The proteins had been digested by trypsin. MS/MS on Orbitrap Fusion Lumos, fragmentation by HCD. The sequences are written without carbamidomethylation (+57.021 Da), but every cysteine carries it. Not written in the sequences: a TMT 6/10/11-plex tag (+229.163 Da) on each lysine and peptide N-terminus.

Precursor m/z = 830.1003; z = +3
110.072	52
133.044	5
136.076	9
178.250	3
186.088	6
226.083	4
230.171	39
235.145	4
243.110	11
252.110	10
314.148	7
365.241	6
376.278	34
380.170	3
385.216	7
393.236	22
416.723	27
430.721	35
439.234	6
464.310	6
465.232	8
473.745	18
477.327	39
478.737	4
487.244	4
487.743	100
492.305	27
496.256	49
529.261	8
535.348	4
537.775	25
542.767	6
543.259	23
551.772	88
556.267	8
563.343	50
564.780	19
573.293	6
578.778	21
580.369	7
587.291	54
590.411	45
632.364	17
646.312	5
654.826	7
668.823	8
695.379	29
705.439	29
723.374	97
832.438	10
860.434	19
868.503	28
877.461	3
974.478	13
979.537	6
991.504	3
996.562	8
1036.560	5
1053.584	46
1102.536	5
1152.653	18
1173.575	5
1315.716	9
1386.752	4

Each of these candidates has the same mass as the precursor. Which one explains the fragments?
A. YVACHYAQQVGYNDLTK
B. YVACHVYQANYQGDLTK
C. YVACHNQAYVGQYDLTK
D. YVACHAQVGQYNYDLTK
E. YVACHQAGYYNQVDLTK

Select C (YVACHNQAYVGQYDLTK).

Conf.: high
Fragment ions: 376.278 y1; 477.327 y2; 590.411 y3; 705.439 y4; 868.503 y5; 996.562 y6; 1053.584 y7; 1152.653 y8; 1315.716 y9; 1386.752 y10; 393.236 b1; 492.305 b2; 563.343 b3; 723.374 b4; 860.434 b5; 430.721 b5++; 974.478 b6; 487.743 b6++; 1102.536 b7; 551.772 b7++; 1173.575 b8; 587.291 b8++; 668.823 b9++; 979.537 y6-NH3; 1036.560 y7-NH3; 478.737 b6-H2O++; 542.767 b7-H2O++; 543.259 b7-NH3++; 578.778 b8-NH3++; 365.241 a1; 464.310 a2; 535.348 a3; 695.379 a4; 832.438 a5; 186.088 int(GQ); 243.110 int(NQ); 252.110 int(HN); 314.148 int(NQA); 380.170 int(HNQ); 110.072 imm. H; 133.044 imm. C(cam); 136.076 imm. Y; 230.171 cleaved tag